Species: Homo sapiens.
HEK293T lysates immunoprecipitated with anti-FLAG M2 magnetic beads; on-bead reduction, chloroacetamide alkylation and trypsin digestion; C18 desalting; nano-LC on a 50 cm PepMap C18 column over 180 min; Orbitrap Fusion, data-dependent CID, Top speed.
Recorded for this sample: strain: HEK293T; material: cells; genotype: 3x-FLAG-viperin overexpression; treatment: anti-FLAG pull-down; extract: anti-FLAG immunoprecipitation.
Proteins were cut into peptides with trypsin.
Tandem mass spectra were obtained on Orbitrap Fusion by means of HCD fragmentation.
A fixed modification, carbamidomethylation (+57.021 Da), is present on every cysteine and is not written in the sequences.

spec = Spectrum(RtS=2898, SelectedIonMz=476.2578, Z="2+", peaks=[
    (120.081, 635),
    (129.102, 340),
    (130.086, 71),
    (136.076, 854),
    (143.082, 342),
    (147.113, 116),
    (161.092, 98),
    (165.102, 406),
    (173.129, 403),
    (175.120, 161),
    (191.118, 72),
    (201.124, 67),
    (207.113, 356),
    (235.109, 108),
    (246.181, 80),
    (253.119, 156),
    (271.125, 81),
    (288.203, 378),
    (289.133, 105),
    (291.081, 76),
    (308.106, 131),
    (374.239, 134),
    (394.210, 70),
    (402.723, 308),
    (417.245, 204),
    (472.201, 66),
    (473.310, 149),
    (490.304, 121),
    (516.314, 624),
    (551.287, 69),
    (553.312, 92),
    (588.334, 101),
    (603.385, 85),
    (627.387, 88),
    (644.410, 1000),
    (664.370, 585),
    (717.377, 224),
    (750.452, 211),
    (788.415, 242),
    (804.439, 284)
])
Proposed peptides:
#1 FCKVELR, 99%
PTMs: only the fixed ones
Formula: C42H70N12O11S
Theoretical neutral mass: 950.5008 Da
Precursor mass error: +0.3 ppm
Intensity explained: 41%
Cleavages seen: 6 of 6
Order not shown by the fragments: none
Matched peaks: 120.081 = F immonium, 175.120 = y1, 288.203 = y2, 289.133 = internal CK, 308.106 = b2, 394.210 = y6-NH3^2, 402.723 = y6^2, 417.245 = y3, 516.314 = y4, 627.387 = y5-NH3, 644.410 = y5, 804.439 = y6